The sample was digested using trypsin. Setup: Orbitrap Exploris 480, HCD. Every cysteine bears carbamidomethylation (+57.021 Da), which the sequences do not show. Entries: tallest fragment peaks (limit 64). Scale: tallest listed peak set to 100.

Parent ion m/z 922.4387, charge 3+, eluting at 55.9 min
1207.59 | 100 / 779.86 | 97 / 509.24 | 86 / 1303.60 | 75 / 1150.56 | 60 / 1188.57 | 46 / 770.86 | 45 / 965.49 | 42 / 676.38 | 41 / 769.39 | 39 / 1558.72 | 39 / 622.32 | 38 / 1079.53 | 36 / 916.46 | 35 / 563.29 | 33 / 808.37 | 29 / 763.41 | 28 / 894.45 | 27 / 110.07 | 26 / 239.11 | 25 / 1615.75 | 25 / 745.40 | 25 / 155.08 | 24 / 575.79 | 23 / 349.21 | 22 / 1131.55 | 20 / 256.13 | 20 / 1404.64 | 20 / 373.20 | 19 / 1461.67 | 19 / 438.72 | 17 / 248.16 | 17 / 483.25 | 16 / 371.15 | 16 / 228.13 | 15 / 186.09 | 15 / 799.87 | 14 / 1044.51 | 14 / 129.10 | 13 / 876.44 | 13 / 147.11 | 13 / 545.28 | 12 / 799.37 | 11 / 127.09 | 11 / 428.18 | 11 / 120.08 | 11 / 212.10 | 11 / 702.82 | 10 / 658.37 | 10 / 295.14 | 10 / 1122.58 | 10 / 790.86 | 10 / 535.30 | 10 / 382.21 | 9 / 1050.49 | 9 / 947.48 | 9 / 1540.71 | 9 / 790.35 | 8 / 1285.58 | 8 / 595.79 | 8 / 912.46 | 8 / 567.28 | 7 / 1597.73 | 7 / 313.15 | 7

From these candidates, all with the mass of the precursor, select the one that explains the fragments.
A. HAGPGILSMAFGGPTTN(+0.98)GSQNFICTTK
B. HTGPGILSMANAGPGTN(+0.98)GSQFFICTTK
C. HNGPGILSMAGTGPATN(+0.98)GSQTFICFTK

Option B. How many b and y ions does each candidate match? 6 for A, 30 for B and 9 for C.

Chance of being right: 0.99
Fragment assignments: 110.07 = immonium H, 120.08 = immonium F, 127.09 = GP-28 internal, 129.10 = y1-18, 147.11 = y1, 155.08 = GP internal, 186.09 = AN internal, 212.10 = GPG internal, 239.11 = b2, 248.16 = y2, 256.13 = TGP internal, 313.15 = TGPG internal, 349.21 = y3, 371.15 = PGTN(+0.98) internal, 373.20 = b8-18(2+), 382.21 = b8(2+), 428.18 = PGTN(+0.98)G internal, 438.72 = b9-18(2+), 483.25 = b10(2+), 509.24 = y4, 535.30 = a6, 545.28 = b6-18, 563.29 = b6, 575.79 = b12(2+), 595.79 = b13-17(2+), 622.32 = y5, 658.37 = b7-18, 676.38 = b7, 702.82 = y12(2+), 745.40 = b8-18, 763.41 = b8, 769.39 = y6, 770.86 = y14-18(2+), 779.86 = y14(2+), 799.37 = y15-18(2+), 799.87 = y15-17(2+), 808.37 = y15(2+), 876.44 = b9-18, 894.45 = b9, 916.46 = y7, 947.48 = b10-18, 965.49 = b10, 1044.51 = y8, 1079.53 = b11, 1131.55 = y9, 1150.56 = b12, 1188.57 = y10, 1207.59 = b13, 1285.58 = y11-18, 1303.60 = y11, 1404.64 = y12, 1461.67 = y13, 1540.71 = y14-18, 1558.72 = y14, 1597.73 = y15-18, 1615.75 = y15